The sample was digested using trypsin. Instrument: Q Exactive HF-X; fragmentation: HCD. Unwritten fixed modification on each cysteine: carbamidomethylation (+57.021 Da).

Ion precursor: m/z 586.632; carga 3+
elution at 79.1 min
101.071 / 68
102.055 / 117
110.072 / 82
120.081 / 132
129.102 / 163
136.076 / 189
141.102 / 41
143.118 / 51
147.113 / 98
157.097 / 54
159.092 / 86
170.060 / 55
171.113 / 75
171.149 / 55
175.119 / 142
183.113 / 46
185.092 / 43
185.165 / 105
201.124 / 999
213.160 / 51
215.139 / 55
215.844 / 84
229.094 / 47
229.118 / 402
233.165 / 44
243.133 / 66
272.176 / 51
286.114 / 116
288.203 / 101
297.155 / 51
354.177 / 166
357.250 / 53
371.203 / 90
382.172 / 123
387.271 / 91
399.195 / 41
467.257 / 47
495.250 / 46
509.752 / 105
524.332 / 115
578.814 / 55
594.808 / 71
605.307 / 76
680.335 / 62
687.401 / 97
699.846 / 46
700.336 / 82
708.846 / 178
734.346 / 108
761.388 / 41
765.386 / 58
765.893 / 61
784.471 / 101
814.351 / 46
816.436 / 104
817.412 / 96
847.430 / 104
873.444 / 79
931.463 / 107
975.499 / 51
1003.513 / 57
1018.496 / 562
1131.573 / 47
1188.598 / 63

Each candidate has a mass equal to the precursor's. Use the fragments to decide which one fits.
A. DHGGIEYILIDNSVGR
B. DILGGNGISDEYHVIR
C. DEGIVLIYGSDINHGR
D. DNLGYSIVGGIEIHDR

Candidate B, DILGGNGISDEYHVIR. Totals of matched b and y ions: 1 for A, 16 for B, 2 for C and 1 for D.

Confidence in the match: 99%
Fragment assignments:
m/z 201.12: a(2)
m/z 1018.50: y(8)
m/z 229.12: b(2)
m/z 136.08: Y immonium
m/z 708.85: y(13)++
m/z 175.12: y(1)
m/z 102.06: E immonium
m/z 286.11: internal-GGNG
m/z 524.33: y(4)
m/z 931.46: y(7)
m/z 509.75: y(8)++
m/z 185.17: internal-VI-CO
m/z 816.44: y(6)
m/z 288.20: y(2)
m/z 687.40: y(5)
m/z 387.27: y(3)
m/z 110.07: H immonium
m/z 700.34: y(13)-NH3++
m/z 171.11: internal-LG
m/z 594.81: y(10)++
m/z 1188.60: y(10)
m/z 680.34: y(12)++
m/z 765.89: y(14)++ iso1
m/z 765.39: y(14)++
m/z 213.16: internal-VI
m/z 143.12: internal-LG-CO
m/z 229.09: internal-GGN
m/z 1131.57: y(9)
m/z 699.85: y(13)-H2O++